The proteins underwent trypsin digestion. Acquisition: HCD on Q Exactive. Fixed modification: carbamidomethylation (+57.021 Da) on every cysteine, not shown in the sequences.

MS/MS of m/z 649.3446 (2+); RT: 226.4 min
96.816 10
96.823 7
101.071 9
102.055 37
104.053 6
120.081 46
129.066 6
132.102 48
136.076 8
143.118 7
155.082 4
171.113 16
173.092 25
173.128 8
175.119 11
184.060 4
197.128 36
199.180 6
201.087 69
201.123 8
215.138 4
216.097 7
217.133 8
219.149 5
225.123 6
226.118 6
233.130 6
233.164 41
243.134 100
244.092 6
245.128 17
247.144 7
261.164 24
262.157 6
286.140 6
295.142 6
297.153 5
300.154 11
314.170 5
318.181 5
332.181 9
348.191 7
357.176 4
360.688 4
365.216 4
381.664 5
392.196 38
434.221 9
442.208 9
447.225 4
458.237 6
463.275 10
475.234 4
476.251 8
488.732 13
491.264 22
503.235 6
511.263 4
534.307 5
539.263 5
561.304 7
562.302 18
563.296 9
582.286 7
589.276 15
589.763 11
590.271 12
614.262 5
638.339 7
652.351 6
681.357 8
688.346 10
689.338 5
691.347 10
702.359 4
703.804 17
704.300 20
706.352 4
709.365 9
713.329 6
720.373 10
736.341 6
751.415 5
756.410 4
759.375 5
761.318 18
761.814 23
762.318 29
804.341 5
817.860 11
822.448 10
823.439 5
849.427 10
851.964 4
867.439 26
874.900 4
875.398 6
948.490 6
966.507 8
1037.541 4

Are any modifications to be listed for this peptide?
No.

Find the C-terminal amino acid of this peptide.
L/I, leucine or isoleucine.

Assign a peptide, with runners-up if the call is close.
FLSQPFFVAEI
Posterior probability: 0.99
Runners-up: none in contention

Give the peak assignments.
imm. Q 101.071; imm. E 102.055; imm. F 120.081; y1 132.102; a2 233.164; y2-H2O 243.134; b2 261.164; int VAE 300.154; y3-H2O 314.170; int FVA 318.181; y3 332.181; b3 348.191; int PFF 392.196; int FVAE 447.225; b4-H2O 458.237; b4 476.251; int PFFV 491.264; int PFFVA 562.302; int PFFVAE 691.347; b6-H2O 702.359; b6 720.373; y7 822.448; b7-H2O 849.427; b7 867.439; b8-H2O 948.490; b8 966.507; b9 1037.541

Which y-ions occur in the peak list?
y1, y3 and y7.

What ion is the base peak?
That's y2-H2O at m/z 243.134, in other words the last 2 residues (EI), charge 1+ after loss of water.

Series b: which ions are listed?
b2, b3, b4, b6, b7, b8 and b9.